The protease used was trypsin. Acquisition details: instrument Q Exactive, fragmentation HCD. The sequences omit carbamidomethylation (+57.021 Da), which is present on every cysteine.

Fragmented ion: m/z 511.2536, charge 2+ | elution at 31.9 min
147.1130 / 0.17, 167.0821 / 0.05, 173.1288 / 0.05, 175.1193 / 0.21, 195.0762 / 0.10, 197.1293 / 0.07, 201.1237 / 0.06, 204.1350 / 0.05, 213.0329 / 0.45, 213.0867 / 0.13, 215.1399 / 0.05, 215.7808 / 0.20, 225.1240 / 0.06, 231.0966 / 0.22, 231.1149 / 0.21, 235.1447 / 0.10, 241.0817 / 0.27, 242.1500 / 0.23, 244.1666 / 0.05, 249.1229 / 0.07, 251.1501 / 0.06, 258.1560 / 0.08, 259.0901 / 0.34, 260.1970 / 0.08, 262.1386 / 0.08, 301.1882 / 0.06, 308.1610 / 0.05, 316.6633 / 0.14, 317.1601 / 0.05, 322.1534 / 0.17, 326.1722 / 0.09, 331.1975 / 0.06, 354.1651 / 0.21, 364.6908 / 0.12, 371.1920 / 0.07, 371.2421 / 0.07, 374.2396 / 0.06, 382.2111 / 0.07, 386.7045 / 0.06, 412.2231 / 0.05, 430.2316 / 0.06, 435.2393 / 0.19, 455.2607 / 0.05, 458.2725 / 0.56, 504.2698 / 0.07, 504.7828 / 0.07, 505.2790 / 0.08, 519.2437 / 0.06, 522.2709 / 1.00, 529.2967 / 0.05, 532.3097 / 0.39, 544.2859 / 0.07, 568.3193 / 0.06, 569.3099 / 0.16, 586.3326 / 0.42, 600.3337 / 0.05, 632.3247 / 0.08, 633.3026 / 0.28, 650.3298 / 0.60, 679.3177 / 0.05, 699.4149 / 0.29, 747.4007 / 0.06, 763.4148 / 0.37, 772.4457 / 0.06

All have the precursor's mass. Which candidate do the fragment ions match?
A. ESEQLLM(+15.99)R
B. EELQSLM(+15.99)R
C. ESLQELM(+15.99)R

Select B (EELQSLM(+15.99)R).

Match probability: 99%
Peak assignments:
173.1288,SL-CO internal
175.1193,y1
201.1237,SL internal
231.0966,a2
241.0817,b2-H2O
242.1500,LQ internal
258.1560,y2-CH4SO
259.0901,b2
316.6633,y5-H2O(2+)
322.1534,y2
354.1651,b3-H2O
371.1920,ELQ internal
371.2421,y3-CH4SO
382.2111,y6(2+)
435.2393,y3
458.2725,y4-CH4SO
522.2709,y4
586.3326,y5-CH4SO
632.3247,y5-H2O
633.3026,y5-NH3
650.3298,y5
699.4149,y6-CH4SO
763.4148,y6